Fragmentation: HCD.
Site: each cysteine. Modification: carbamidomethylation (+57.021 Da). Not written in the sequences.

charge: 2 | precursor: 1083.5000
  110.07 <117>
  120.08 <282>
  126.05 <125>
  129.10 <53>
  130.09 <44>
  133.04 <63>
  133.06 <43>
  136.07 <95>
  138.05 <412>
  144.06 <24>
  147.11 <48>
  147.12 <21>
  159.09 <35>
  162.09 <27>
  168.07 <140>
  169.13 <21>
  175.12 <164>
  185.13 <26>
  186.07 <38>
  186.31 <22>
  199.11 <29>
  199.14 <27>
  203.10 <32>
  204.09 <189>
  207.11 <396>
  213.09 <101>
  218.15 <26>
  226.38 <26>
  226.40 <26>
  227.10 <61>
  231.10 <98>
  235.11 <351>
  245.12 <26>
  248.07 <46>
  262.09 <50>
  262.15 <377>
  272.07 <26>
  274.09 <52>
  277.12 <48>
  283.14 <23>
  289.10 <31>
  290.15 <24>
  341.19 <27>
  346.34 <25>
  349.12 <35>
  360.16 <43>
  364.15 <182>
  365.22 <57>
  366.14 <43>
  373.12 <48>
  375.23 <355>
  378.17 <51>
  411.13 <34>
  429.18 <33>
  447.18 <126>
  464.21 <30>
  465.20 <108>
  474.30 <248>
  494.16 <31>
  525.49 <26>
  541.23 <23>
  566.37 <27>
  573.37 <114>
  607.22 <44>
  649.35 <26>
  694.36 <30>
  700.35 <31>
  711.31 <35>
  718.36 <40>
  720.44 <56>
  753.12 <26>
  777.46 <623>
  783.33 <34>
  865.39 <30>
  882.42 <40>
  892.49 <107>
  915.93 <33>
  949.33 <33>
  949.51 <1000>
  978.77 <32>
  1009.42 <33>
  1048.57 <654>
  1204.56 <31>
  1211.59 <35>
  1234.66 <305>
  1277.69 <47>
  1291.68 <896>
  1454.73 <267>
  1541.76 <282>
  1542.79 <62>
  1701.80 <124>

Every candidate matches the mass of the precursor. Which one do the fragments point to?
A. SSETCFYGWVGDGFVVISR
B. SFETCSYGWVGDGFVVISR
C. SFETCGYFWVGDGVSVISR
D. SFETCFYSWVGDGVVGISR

Answer: B
Matched b and y fragment ions: 13 for A, 18 for B, 9 for C and 8 for D.

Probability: 99%
Ion assignments:
120.08 → immonium F
133.04 → immonium C(cam)
136.07 → immonium Y
159.09 → immonium W
175.12 → y1
199.14 → VV internal
203.10 → ET-CO internal
207.11 → a2
213.09 → ET-H2O internal
231.10 → ET internal
235.11 → b2
245.12 → y2-NH3
248.07 → CS internal
262.09 → TC internal
262.15 → y2
277.12 → FE internal
349.12 → TCS internal
360.16 → FET-H2O internal
364.15 → b3
375.23 → y3
378.17 → FET internal
411.13 → CSY internal
447.18 → b4-H2O
465.20 → b4
474.30 → y4
573.37 → y5
607.22 → b5-H2O
720.44 → y6
777.46 → y7
892.49 → y8
949.51 → y9
1048.57 → y10
1234.66 → y11
1291.68 → y12
1454.73 → y13
1541.76 → y14
1701.80 → y15